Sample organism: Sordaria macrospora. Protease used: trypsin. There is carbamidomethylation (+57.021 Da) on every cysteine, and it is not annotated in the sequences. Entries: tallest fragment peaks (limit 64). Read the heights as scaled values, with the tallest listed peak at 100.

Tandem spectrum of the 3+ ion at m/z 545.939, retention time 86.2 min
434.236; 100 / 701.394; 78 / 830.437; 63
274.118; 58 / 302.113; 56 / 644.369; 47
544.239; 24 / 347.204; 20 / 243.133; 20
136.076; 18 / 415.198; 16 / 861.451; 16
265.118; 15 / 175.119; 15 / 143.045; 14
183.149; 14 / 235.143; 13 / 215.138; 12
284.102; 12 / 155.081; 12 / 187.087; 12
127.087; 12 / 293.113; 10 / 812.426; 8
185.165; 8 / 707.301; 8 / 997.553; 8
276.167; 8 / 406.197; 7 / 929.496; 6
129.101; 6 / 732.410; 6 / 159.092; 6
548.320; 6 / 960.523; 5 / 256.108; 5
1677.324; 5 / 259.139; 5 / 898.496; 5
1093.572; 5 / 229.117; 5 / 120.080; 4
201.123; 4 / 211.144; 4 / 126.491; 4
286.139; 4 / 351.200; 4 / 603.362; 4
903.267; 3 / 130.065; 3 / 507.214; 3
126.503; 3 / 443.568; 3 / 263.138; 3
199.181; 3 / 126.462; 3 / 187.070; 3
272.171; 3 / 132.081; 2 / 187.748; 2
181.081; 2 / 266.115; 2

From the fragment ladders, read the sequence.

The precursor has m/z 545.939 and charge 3+, which gives a neutral mass of 1634.795 Da.

In the y series, reading runs from the C-terminus and begins at water plus a proton (19.018):
y1 175.119: +156.101 = R
y2 276.167: +101.048 = T
y3 347.204: +71.037 = A
y4 434.236: +87.032 = S
y6 644.369: +210.133 = a gap (could be L/I + P, in either order)
y7 701.394: +57.025 = G
y8 830.437: +129.043 = E
y9 929.496: +99.059 = V
Delta mass, final y ion to intact peptide (MH+): 706.31 = a gap of unknown composition

b fragments, read from the N-terminus, starting with one proton (1.007):
b2 302.113: +301.106 = a gap (could be D + W, in either order)
b3 415.198: +113.085 = L/I
b4 544.239: +129.041 = E
b5 707.301: +163.062 = Y

Combined: <301.106>LEYVEG<210.133>SATR. These steps give only the mass of each gap. L = Leu or Ile.

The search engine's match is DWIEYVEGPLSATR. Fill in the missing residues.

301.106 Da is DW, whose residues add up to 301.106.
210.133 Da is PL, whose residues add up to 210.137.
Peptide mass: 1634.794 Da (calculated).

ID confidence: 99%
Ions assigned: 175.119 = y1+; 276.167 = y2+; 347.204 = y3+; 434.236 = y4+; 644.369 = y6+; 701.394 = y7+; 351.200 = y7++; 830.437 = y8+; 929.496 = y9+; 302.113 = b2+; 415.198 = b3+; 544.239 = b4+; 707.301 = b5+; 259.139 = y2-NH3+; 812.426 = y8-H2O+; 284.102 = b2-H2O+; 274.118 = a2+; 127.087 = int. GP-CO; 155.081 = int. GP; 183.149 = int. PL-CO; 187.070 = int. EG; 201.123 = int. LS; 211.144 = int. PL; 215.138 = int. IE-CO; 229.117 = int. VE; 235.143 = int. YV-CO; 243.133 = int. IE; 263.138 = int. YV; 265.118 = int. EY-CO; 286.139 = int. VEG; 293.113 = int. EY; 406.197 = int. IEY; 136.076 = immonium Y; 159.092 = immonium W